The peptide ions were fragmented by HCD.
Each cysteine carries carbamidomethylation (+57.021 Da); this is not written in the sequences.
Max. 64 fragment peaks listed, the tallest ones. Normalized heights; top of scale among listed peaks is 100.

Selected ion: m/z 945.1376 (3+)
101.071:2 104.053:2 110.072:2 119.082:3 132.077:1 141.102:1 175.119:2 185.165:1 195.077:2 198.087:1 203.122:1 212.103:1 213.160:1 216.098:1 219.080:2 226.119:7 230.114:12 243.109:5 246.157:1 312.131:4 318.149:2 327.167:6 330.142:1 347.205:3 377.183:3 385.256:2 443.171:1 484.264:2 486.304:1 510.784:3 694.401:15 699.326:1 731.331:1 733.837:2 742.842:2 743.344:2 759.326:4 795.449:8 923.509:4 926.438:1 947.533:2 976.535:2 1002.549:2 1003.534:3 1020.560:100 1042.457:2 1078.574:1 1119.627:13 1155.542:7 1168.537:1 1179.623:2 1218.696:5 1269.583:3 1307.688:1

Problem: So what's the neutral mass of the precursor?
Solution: (m/z − 1.00728) × 3 = 2832.391 Da.

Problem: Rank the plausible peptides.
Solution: TQFMNHPWINQSMVVPQTPLHTAR (prob. 99%)

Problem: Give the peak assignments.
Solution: 1020.560: y9, 694.401: y6, 1119.627: y10, 230.114: b2, 795.449: y7, 226.119: PQ internal, 1155.542: b9, 327.167: PQT internal, 1218.696: y11, 243.109: NQ internal, 759.326: b6, 312.131: NQS-H2O internal, 923.509: y8, 377.183: b3, 510.784: y9 2+, 1269.583: b10, 347.205: y3, 1003.534: y9-NH3, 110.072: immonium H, 1042.457: b8, 733.837: b12-H2O 2+, 484.264: y4, 175.119: y1, 318.149: SMV internal, 743.344: b12 2+ 13C, 104.053: immonium M, 1002.549: y9-H2O, 219.080: SM internal, 742.842: b12 2+, 101.071: immonium Q, 731.331: a6, 216.098: QS internal, 330.142: NQS internal, 246.157: y2, 699.326: b11 2+, 198.087: QS-H2O internal, 212.103: b2-H2O

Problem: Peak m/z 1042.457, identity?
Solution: Identity of m/z 1042.457: b8 - the first 8 residues (TQFMNHPW), charge 1+.

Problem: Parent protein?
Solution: MAP kinase-activated protein kinase 3 (MAPKAPK3, Q16644), residues 296 to 319.

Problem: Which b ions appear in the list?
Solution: b2, b3, b6, b8, b9, b10, b11 and b12.

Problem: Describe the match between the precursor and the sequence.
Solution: Referenced to the computed m/z of 945.1390, the error is -1.5 ppm.